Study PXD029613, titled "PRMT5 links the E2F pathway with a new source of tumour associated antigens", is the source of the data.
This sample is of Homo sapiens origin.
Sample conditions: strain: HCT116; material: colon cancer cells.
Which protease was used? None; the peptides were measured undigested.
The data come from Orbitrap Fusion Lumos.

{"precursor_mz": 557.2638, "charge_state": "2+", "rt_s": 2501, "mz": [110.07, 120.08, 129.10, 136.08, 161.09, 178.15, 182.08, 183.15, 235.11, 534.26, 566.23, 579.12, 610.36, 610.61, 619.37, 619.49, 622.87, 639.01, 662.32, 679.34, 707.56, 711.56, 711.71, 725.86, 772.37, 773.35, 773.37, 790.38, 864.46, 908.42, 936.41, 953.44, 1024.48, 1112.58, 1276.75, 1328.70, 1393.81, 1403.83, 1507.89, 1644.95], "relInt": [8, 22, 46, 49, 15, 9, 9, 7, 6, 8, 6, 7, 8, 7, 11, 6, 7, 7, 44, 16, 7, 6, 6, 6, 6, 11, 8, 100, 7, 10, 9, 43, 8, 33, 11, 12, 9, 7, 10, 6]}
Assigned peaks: 120.08 imm(F); 136.08 imm(Y); 161.09 y2; 235.11 int YA; 534.26 b4; 662.32 b5; 772.37 b6-H2O; 773.35 b6-NH3; 790.38 b6; 936.41 b7-NH3; 953.44 b7; 1024.48 b8
Proposed peptide: KEEFQQYAA
Certainty: confident, 99%
Modified residues: none; Monoisotopic mass: 1112.5138 Da; Error: -0.7 ppm; Matched intensity: 53%; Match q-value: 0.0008; Protein: Quinone oxidoreductase (CRYZ, Q08257); Taxon: Homo sapiens; Observed mass: 1112.513 Da; Residues whose order the peaks leave open: K1-F4